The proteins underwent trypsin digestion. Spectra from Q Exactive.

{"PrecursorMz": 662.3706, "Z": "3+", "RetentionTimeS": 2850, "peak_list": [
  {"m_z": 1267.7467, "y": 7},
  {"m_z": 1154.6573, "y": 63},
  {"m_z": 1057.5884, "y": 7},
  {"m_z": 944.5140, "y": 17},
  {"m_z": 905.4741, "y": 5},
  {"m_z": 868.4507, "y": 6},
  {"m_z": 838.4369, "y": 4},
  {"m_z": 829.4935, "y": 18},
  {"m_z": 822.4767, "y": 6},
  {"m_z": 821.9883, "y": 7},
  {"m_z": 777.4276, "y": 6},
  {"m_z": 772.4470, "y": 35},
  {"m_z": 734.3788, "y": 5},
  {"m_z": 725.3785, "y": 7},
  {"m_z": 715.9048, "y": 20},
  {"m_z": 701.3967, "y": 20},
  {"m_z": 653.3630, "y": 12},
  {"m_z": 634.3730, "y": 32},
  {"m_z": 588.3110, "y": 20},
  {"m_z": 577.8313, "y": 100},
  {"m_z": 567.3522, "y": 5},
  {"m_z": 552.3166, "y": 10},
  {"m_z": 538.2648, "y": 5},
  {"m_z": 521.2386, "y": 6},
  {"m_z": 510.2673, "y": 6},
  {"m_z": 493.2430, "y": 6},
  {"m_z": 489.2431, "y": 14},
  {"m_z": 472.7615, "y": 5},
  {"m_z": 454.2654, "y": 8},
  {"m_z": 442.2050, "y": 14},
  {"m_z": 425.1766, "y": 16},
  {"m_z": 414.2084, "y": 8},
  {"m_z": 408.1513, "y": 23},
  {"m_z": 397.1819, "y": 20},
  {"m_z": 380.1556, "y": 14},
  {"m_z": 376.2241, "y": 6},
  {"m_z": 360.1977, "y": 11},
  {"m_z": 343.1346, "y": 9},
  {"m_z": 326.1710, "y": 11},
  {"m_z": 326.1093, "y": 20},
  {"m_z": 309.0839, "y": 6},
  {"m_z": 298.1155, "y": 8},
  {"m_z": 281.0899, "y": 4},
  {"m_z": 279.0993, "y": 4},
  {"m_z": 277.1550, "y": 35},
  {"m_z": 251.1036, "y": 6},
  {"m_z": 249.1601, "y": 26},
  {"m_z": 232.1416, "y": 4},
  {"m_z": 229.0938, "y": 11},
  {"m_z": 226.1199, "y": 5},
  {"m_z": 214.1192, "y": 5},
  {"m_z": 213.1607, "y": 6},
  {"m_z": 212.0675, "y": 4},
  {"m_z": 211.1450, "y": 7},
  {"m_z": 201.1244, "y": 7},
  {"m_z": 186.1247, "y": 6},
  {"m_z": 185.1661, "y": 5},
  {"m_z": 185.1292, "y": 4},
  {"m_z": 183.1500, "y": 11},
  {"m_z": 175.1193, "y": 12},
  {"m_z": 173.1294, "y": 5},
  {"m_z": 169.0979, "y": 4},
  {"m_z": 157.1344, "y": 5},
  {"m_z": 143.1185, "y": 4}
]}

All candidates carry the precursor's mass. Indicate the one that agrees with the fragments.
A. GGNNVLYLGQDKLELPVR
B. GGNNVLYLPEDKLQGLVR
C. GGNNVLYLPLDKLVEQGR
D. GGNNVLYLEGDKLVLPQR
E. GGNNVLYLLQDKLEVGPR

The answer is C. Count of matched b and y ions: 12 for A, 12 for B, 20 for C, 11 for D and 12 for E.

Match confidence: near certain, 99%
Fragment annotation: 175.12: y1; 183.15: internal LP-28; 185.17: internal VL-28; 186.12: internal NV-28; 211.15: internal LP; 212.07: b3-17; 213.16: internal VL; 214.12: internal NV; 229.09: b3; 232.14: y2; 249.16: internal LY-28; 277.16: internal LY; 326.11: b4-17; 326.17: internal PLD; 343.13: b4; 360.20: y3; 376.22: internal VLY; 414.21: a5; 425.18: b5-17; 442.21: b5; 454.27: internal PLDK; 472.76: y8^2; 489.24: y4; 538.26: b6-17; 567.35: internal PLDKL; 577.83: y10^2; 588.31: y5; 634.37: y11^2; 701.40: y6; 715.90: y12^2; 772.45: y13^2; 821.99: y14^2; 829.49: y7; 944.51: y8; 1057.59: y9; 1154.66: y10; 1267.75: y11